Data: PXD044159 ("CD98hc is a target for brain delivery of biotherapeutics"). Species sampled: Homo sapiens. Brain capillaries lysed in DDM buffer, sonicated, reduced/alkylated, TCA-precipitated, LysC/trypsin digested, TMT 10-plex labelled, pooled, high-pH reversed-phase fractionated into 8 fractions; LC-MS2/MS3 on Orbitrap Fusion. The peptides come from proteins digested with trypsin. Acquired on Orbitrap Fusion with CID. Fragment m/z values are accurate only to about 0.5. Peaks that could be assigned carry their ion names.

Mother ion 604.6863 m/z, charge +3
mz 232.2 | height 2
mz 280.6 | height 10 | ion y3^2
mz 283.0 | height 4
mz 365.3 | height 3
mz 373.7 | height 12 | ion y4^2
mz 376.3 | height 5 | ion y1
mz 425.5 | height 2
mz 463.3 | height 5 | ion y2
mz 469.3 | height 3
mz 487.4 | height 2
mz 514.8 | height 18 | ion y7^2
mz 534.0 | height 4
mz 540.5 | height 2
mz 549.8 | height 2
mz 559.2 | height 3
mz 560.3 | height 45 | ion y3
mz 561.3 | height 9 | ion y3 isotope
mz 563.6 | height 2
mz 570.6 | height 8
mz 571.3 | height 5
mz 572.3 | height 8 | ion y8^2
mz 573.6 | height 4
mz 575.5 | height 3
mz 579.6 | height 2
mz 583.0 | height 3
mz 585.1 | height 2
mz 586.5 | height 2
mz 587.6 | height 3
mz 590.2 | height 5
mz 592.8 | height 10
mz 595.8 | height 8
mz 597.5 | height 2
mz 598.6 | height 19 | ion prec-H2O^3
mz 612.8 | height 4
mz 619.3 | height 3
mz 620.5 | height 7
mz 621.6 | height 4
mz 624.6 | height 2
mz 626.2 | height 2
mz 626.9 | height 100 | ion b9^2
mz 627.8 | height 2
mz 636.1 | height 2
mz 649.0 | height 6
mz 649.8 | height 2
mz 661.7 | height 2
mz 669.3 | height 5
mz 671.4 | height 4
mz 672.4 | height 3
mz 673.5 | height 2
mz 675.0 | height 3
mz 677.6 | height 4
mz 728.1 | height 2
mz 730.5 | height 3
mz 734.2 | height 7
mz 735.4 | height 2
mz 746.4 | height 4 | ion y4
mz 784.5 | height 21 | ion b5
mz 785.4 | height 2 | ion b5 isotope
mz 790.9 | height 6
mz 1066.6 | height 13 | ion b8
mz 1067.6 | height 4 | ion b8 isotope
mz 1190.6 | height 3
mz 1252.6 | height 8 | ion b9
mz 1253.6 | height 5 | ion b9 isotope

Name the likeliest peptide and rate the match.
(tmt)-INVLDPGQWPSK(tmt)
Chance of being right: 99%